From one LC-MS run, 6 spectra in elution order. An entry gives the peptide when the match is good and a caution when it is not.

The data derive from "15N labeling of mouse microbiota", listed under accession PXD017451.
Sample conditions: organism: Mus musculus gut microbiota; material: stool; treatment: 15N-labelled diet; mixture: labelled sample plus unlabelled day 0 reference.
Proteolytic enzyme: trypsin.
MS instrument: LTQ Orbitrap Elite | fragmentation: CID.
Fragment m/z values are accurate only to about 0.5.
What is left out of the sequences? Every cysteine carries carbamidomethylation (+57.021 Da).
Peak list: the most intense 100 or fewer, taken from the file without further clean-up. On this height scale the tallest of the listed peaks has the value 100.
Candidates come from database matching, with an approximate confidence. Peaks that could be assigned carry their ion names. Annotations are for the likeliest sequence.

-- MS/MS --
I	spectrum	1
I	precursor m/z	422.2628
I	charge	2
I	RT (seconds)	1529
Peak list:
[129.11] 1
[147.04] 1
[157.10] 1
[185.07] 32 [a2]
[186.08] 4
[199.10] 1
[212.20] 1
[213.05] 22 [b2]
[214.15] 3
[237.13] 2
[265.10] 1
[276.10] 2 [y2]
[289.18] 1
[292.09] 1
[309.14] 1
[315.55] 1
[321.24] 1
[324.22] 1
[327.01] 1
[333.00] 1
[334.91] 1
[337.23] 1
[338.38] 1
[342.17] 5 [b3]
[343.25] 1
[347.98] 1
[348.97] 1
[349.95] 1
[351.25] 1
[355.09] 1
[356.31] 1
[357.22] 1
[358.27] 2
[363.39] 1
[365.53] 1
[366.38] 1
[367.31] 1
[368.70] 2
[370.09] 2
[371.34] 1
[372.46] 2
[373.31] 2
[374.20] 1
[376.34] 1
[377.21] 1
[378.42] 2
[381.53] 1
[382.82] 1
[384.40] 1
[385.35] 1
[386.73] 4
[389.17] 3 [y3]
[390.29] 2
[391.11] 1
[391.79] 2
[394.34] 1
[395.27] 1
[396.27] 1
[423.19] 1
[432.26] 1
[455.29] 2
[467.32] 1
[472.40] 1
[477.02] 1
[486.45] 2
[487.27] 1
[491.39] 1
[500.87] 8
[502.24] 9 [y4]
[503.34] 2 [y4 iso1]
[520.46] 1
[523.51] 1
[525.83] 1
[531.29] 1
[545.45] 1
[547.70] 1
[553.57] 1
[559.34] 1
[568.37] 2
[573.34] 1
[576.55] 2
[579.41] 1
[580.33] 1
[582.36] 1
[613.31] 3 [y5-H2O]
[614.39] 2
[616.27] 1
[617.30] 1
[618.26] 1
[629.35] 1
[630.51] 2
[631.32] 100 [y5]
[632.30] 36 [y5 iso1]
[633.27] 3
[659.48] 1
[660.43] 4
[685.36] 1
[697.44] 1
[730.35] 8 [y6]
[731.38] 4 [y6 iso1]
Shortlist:
1. LVEILQ[+0.9840]K (probable)
2. IVELLEK (outside chance)
Another sequence also explains some of the peaks.
Mods: deamidation on Q6
Precursor error: -0.3 ppm
Bonds covered: 5 of 6
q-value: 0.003
Residues the ladder does not order: Q6-K7

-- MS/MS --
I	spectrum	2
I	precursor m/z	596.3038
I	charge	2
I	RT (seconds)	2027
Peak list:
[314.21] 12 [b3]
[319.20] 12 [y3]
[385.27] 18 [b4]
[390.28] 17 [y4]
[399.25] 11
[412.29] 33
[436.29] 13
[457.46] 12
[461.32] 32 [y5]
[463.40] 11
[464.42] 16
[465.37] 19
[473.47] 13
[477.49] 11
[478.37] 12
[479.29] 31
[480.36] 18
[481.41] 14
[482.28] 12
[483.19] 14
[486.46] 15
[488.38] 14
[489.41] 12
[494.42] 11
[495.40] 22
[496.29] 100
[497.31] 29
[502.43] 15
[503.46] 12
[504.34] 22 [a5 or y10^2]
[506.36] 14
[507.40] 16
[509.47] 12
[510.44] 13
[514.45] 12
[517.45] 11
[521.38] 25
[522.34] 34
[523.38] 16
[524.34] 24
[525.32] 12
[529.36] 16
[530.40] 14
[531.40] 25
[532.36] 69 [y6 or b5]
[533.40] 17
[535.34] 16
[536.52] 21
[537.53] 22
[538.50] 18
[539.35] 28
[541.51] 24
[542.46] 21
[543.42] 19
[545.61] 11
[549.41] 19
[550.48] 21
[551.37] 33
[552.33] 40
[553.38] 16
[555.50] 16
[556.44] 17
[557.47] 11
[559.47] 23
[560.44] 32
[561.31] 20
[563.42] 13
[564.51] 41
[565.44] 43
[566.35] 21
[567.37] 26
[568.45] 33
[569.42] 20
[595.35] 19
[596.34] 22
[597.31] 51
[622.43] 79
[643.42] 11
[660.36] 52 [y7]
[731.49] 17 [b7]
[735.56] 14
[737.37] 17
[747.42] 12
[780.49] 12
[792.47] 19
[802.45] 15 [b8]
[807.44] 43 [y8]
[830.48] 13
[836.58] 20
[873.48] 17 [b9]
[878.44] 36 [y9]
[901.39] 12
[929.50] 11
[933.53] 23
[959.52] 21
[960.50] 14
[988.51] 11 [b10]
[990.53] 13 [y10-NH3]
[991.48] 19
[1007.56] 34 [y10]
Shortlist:
1. ALEAFQAAAN[+0.9840]GK (secure)
Mods: deamidation on N10
Precursor error: -0.1 ppm
Bonds covered: 8 of 11
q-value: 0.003
Residues the ladder does not order: A1-L2, Q6-A7, G11-K12

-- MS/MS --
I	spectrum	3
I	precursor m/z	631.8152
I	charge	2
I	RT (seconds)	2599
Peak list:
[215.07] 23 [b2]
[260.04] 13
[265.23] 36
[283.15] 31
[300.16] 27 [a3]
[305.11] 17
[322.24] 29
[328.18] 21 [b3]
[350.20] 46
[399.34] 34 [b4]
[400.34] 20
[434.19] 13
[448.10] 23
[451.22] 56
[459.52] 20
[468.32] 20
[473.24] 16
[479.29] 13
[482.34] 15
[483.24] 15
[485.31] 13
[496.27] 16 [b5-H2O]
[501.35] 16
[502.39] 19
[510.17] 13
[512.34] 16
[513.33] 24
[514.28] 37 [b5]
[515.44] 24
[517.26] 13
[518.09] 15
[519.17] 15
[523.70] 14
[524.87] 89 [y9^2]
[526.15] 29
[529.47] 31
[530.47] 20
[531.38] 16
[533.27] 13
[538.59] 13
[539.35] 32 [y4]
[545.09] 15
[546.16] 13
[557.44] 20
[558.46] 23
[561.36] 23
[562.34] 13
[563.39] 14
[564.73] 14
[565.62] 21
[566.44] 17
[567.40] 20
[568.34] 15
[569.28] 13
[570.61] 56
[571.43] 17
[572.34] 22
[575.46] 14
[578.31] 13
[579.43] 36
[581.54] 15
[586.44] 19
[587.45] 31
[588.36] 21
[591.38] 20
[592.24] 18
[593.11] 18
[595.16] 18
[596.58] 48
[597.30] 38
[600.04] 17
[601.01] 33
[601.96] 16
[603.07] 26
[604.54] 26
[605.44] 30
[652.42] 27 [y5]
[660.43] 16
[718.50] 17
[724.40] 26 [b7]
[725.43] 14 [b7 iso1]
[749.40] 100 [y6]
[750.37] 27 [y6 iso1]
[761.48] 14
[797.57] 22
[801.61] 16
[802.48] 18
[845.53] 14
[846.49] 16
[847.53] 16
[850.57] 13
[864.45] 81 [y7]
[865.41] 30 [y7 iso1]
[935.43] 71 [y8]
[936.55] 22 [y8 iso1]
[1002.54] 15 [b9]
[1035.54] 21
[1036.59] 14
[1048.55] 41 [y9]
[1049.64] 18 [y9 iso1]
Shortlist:
1. DVLADPIYN[+0.9840]NK (uncertain)
2. DVLADPLYN[+0.9840]NK (uncertain)
3. DVLADPIYNN[+0.9840]K (outside chance)

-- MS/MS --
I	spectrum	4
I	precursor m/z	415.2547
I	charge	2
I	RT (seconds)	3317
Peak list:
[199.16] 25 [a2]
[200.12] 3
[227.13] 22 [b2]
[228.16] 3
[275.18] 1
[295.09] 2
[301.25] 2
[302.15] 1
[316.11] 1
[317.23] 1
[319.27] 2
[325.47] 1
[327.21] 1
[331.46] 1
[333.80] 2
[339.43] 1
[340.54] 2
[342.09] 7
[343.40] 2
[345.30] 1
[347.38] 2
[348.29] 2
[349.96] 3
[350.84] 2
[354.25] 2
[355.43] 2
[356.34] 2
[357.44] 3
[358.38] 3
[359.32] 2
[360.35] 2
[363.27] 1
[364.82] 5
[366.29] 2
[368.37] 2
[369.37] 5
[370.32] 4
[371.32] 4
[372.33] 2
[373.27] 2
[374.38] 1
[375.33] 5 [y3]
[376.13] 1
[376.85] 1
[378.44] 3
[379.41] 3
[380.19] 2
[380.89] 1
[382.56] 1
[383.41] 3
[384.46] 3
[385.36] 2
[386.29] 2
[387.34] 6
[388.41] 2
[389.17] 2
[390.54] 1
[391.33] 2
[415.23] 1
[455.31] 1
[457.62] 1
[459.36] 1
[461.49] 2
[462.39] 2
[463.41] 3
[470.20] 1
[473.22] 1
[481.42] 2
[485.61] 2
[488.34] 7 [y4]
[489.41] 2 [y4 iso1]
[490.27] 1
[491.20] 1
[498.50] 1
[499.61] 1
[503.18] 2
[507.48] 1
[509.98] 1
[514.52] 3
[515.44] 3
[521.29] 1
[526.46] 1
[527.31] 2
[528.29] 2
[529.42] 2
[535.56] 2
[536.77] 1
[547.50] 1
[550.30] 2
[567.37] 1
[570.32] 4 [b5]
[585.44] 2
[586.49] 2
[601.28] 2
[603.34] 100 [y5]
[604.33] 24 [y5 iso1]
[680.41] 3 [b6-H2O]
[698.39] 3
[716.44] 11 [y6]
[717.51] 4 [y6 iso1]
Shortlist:
1. ILDLDKL (secure)
Mods: none
Precursor error: -1.0 ppm
Bonds covered: 5 of 6
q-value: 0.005
Peptide ends: one end was not made by the enzyme
Residues the ladder does not order: K6-L7

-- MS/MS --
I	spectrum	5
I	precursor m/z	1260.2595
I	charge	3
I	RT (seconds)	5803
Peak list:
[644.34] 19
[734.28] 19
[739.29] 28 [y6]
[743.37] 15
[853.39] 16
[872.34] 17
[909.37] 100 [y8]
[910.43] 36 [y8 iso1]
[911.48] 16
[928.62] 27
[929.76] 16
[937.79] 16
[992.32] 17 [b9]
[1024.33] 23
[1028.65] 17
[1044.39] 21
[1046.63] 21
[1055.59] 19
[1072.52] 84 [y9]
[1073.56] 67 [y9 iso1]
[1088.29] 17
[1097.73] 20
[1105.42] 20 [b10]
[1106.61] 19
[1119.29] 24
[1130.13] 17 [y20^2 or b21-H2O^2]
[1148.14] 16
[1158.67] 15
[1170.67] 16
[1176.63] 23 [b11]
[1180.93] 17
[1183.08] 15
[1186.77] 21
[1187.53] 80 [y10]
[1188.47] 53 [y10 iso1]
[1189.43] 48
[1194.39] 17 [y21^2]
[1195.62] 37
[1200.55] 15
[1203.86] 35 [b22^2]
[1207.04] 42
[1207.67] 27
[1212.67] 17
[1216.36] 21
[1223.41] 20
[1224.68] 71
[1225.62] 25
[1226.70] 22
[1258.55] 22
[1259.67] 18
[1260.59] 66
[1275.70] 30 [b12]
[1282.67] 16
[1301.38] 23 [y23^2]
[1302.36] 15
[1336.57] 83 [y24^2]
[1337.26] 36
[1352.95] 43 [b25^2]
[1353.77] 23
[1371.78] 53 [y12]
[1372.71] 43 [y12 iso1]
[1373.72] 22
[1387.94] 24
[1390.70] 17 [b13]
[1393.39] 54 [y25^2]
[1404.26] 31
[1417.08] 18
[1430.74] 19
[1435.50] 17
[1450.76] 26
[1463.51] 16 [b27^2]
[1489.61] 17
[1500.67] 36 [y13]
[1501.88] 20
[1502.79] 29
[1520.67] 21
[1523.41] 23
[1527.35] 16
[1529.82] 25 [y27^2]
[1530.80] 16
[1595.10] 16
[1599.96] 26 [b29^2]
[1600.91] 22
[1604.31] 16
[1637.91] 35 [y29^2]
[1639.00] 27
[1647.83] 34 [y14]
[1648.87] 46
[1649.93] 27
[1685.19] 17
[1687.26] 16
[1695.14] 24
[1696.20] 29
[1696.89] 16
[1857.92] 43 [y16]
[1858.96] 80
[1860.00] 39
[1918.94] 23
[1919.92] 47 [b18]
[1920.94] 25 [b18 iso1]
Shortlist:
1. AGMQDSECIIAVN[+0.9840]KNDTAPIFEIADYGICGDLFK at M+2 (favoured)
2. AGMQDSECIIAVNKN[+0.9840]DTAPIFEIADYGICGDLFK at M+2 (outside chance)

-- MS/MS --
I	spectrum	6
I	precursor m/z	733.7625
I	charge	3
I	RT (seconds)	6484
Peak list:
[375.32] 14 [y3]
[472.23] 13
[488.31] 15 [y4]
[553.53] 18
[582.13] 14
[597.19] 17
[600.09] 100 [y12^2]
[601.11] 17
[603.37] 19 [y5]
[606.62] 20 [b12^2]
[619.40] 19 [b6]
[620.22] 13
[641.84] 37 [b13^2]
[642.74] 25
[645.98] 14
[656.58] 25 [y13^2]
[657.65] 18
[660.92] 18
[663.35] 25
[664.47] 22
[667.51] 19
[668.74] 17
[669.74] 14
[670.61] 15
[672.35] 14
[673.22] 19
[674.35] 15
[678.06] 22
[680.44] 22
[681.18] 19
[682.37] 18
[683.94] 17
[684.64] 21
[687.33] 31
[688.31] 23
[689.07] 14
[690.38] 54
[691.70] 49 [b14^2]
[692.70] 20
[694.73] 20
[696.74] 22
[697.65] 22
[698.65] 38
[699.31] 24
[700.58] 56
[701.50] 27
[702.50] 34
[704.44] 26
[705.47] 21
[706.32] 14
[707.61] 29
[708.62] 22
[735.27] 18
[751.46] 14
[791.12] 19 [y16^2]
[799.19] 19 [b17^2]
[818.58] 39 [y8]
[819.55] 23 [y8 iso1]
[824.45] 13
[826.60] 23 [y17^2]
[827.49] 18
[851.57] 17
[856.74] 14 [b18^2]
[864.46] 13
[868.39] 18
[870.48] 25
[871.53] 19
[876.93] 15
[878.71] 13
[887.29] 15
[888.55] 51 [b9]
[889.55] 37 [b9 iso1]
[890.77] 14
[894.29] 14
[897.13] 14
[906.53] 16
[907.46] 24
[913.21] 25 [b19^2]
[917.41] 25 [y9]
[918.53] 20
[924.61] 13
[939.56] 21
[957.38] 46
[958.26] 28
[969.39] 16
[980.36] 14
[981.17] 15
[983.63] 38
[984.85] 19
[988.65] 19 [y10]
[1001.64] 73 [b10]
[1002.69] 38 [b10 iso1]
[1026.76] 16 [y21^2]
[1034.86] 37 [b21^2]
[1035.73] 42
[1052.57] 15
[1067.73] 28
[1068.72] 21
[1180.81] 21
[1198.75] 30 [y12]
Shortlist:
1. FSVLTAVGLLPIAVSGADIDKL (secure)
Mods: none
Precursor error: +4.3 ppm
Bonds covered: 12 of 21
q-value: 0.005
Peptide ends: one end was not made by the enzyme
Residues the ladder does not order: S2-T5, V7-L9, P11-I12, S15-A17, D20-K21